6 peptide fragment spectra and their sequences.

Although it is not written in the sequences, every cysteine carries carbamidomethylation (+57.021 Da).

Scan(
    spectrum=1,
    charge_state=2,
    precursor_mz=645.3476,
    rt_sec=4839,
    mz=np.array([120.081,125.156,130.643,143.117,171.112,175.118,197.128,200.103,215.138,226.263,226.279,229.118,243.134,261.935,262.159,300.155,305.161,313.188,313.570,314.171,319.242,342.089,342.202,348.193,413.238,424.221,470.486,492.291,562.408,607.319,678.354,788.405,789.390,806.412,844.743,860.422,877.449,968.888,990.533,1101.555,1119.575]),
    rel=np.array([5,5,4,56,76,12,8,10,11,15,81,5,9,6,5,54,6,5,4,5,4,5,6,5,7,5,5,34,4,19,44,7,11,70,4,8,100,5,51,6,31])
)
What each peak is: 175.12 is y1, 492.29 is y4, 607.32 is y5, 678.35 is y6, 806.41 is y7, 877.45 is y8, 990.53 is y9, 1119.58 is y10, 171.11 is b2, 300.16 is b3, 413.24 is b4, 305.16 is y2-NH3, 788.41 is y7-H2O, 789.39 is y7-NH3, 860.42 is y8-NH3, 1101.56 is y10-H2O, 143.12 is a2, 200.10 is internal AQ, 215.14 is internal EL-CO, 229.12 is internal VE, 243.13 is internal EL, 313.19 is internal LAQ, 314.17 is internal ELA, 342.20 is internal VEL, 120.08 is imm(F)
Putative IDs: {"AVELAQADGLFR": "secure"}
Modified residues: none; Calculated monoisotopic mass: 1288.6776 Da; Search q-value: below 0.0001; Protein: Clathrin heavy chain (CHLRE_02g101400v5, A0A2K3E2B8); Taxon: Chlamydomonas reinhardtii

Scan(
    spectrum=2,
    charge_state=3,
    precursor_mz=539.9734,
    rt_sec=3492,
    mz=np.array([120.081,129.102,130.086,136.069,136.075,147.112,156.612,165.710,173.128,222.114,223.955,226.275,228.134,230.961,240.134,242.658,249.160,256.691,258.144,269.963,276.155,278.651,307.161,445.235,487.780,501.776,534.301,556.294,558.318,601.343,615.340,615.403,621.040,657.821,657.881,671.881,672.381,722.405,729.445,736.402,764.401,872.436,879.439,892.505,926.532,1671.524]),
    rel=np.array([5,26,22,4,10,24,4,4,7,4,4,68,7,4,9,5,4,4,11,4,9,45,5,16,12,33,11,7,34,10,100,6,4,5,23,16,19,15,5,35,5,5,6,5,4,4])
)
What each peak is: 147.11 is y1, 276.16 is y2, 729.45 is y6, 892.51 is y7, 556.29 is b4, 278.65 is b4++, 307.16 is b5++, 445.24 is b7++, 501.78 is b8++, 558.32 is b9++, 615.34 is b10++, 671.88 is b11++, 736.40 is b12++, 129.10 is y1-H2O, 130.09 is y1-NH3, 258.14 is y2-H2O, 722.41 is y12-H2O++, 872.44 is b7-NH3, 534.30 is p-NH3+++, 228.13 is internal IN, 136.08 is imm(Y), 672.38 is b11++ isotope
Putative IDs: {"RRQDGIYIINLEK": "secure"}
Modified residues: none; Calculated monoisotopic mass: 1616.8998 Da; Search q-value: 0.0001; Protein: Small ribosomal subunit protein uS2 (CHLREDRAFT_126059, A8IB25); Taxon: Chlamydomonas reinhardtii

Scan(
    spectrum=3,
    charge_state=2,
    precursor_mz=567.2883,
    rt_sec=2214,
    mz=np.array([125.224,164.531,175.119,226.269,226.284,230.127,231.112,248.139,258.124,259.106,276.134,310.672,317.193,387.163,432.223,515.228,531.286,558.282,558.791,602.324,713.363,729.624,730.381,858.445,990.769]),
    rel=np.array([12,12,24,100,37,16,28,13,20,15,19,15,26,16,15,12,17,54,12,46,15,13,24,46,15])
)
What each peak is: 175.12 is y1, 317.19 is y3, 432.22 is y4, 531.29 is y5, 602.32 is y6, 730.38 is y7, 858.45 is y8, 276.13 is b2, 713.36 is y7-NH3, 258.12 is b2-H2O, 259.11 is b2-NH3, 387.16 is b3-NH3, 515.23 is b4-NH3, 248.14 is a2, 558.28 is p-H2O++
Putative IDs: {"QFQQAVDAAR": "secure"}
Modified residues: none; Calculated monoisotopic mass: 1132.5625 Da; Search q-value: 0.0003; Protein: Clathrin heavy chain (CHLRE_02g101400v5, A0A2K3E2B8); Taxon: Chlamydomonas reinhardtii

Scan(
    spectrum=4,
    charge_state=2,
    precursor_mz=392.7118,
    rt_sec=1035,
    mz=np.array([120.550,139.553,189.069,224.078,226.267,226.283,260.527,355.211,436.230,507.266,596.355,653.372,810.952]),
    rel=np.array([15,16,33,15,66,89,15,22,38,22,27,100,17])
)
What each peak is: 355.21 is y3, 596.36 is y6, 653.37 is y7, 189.07 is b2
Putative IDs: {"MGAVAHAK": "probable"}
Modified residues: none; Calculated monoisotopic mass: 783.4061 Da; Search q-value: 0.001; Protein: Mur ligase central domain-containing protein (CHLRE_12g519900v5, A0A2K3D404); Taxon: Chlamydomonas reinhardtii

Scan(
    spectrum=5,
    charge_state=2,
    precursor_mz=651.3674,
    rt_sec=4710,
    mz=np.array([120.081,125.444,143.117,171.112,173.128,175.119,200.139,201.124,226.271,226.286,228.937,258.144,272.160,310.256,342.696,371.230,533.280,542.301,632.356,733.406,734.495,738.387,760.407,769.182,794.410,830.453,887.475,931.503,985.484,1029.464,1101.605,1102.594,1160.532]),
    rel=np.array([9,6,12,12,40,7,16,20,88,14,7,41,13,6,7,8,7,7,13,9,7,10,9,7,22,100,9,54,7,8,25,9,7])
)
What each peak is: 175.12 is y1, 632.36 is y5, 733.41 is y6, 830.45 is y7, 931.50 is y8, 1101.61 is y10, 201.12 is b2, 258.14 is b3, 371.23 is b4, 542.30 is y10-H2O++, 173.13 is a2, 143.12 is internal LG-CO, 171.11 is internal LG, 272.16 is internal GIT
Putative IDs: {"SLGITPTLIACR": "secure"}
Modified residues: only the fixed ones; Calculated monoisotopic mass: 1300.7173 Da; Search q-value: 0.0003; Protein: CTP synthase (CHLRE_09g406050v5, A0A2K3DF88); Taxon: Chlamydomonas reinhardtii

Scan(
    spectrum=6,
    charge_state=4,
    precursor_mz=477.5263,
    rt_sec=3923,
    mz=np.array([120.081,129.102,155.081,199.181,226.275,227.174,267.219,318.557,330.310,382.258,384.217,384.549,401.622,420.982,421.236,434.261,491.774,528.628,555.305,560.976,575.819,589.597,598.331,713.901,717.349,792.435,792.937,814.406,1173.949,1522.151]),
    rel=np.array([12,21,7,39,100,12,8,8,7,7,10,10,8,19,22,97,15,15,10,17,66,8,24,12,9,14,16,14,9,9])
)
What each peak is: 598.33 is y6, 434.26 is y8++, 491.77 is y9++, 575.82 is y11++, 384.22 is y11+++, 792.44 is y15++, 528.63 is y15+++, 560.98 is y16+++, 420.98 is y16++++, 227.17 is b2, 199.18 is a2, 155.08 is internal PG, 120.08 is imm(F), 384.55 is y11+++ isotope, 421.24 is y16++++ isotope, 792.94 is y15++ isotope
Putative IDs: {"LLPGTFKPADLRPPSAAR": "probable"}
Modified residues: none; Calculated monoisotopic mass: 1906.0789 Da; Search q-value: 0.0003; Protein: Guanylate kinase 1 (CHLRE_08g377350v5, A0A2K3DHS7); Taxon: Chlamydomonas reinhardtii

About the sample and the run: Species in the dataset: Synechocystis sp. PCC 6803 and Chlamydomonas reinhardtii. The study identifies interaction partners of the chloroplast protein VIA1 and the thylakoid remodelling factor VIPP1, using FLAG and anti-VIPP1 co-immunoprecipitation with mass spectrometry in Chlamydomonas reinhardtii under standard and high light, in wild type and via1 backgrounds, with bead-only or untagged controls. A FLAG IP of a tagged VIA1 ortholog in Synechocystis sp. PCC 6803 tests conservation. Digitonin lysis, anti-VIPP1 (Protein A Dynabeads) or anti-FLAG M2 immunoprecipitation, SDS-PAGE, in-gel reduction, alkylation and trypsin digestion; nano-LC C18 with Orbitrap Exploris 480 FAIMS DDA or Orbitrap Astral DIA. Experimental condition: extract: co-immunoprecipitation eluate, in-gel trypsin digest. Proteins were cut into peptides with trypsin. Peptides were fragmented with HCD.